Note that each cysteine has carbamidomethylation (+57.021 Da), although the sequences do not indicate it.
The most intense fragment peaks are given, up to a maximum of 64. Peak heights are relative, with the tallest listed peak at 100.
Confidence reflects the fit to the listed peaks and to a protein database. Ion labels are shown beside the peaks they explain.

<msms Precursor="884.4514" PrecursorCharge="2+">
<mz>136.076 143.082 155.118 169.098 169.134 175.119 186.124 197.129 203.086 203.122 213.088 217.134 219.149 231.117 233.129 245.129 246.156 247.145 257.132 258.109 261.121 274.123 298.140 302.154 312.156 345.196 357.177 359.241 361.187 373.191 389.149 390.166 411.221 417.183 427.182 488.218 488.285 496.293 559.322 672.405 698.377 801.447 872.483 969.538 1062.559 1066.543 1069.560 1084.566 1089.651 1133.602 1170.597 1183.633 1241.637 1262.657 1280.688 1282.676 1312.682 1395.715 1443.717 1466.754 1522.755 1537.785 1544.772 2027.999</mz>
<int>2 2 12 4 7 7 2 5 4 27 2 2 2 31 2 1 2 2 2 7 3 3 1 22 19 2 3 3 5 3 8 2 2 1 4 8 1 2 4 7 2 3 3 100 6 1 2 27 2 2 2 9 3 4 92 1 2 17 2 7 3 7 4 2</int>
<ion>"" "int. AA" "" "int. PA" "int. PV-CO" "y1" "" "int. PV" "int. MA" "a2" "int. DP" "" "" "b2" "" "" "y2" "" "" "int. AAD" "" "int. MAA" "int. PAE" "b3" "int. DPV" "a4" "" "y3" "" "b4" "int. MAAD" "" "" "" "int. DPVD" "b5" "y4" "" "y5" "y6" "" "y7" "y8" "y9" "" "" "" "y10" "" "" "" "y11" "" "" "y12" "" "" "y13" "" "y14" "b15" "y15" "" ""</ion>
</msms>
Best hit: VMAADPVDPAELAELAR - 0.99
Mods: none | Calculated monoisotopic mass: 1766.8873 Da | Error: +0.5 ppm | Share of listed intensity explained: 85% | Bonds covered: 15 of 16 | Protein's organism: Streptomyces rimosus

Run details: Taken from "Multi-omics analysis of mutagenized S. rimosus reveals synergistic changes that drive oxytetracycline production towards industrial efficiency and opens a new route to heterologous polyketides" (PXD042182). The sample originates from Streptomyces rimosus subsp. rimosus. Sample conditions: material: cells. Digestion protease: trypsin. These spectra were measured on Q Exactive HF. Note that fragments of known charge are reported as if singly charged.